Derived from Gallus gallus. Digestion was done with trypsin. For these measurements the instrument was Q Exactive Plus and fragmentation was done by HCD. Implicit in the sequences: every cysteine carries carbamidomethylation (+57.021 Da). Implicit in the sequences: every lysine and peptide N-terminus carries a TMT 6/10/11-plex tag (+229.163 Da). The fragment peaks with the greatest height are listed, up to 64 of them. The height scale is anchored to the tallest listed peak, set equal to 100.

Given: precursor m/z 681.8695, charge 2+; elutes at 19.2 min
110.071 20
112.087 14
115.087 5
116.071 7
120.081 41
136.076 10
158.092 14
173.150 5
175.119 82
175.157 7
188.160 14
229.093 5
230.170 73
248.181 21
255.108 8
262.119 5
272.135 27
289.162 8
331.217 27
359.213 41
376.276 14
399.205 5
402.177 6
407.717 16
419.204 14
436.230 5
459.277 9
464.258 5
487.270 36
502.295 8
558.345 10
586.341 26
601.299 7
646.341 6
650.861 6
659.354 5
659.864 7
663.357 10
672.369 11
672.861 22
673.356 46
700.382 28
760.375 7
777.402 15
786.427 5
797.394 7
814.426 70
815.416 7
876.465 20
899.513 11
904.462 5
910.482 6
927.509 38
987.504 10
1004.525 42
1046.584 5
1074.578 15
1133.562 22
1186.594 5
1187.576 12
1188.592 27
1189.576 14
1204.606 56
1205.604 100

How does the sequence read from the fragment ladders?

The uncharged mass of the precursor at m/z 681.8695 (2+) is 1361.724 Da.

y series (read from the C-terminus; start 19.018, water plus a proton):
y1 175.119: +156.101 = R
y2 289.162: +114.043 = N
y3 436.230: +147.068 = F
y5 663.357: +227.127 = possibly A + R, or L/I + N, or Q + V
y6 777.402: +114.045 = N
y7 876.465: +99.063 = V
y8 1004.525: +128.060 = Q
The whole peptide (MH+) lies 358.21 above the last y ion, matching E with the terminal +229.16

b ladder from the N-terminus, baseline proton = 1.007:
b1 359.213: +358.206 = E with the terminal +229.16
b2 487.270: +128.057 = Q
b3 586.341: +99.071 = V
b4 700.382: +114.041 = N
b5 814.426: +114.044 = N
b6 927.509: +113.083 = L/I
b7 1074.578: +147.069 = F
Difference between MH+ less water and the last b ion: 270.14 = possibly N + R

The sequence assigned to this spectrum is EQVNNLFNR, and its computed mass is 1361.725 Da. Note that the steps do not separate L from I.

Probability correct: 0.99
Interpreted peaks: 175.119 y1+ | 289.162 y2+ | 436.230 y3+ | 663.357 y5+ | 777.402 y6+ | 876.465 y7+ | 1004.525 y8+ | 359.213 b1+ | 487.270 b2+ | 586.341 b3+ | 700.382 b4+ | 814.426 b5+ | 927.509 b6+ | 1074.578 b7+ | 158.092 y1-NH3+ | 272.135 y2-NH3+ | 419.204 y3-NH3+ | 760.375 y6-NH3+ | 987.504 y8-NH3+ | 797.394 b5-NH3+ | 910.482 b6-NH3+ | 331.217 a1+ | 459.277 a2+ | 558.345 a3+ | 786.427 a5+ | 899.513 a6+ | 1046.584 a7+ | 672.861 parent-H2O++ | 673.356 parent-NH3++ | 229.093 int. NN | 262.119 int. FN | 112.087 immonium R-NH3 | 120.081 immonium F | 230.170 whole tag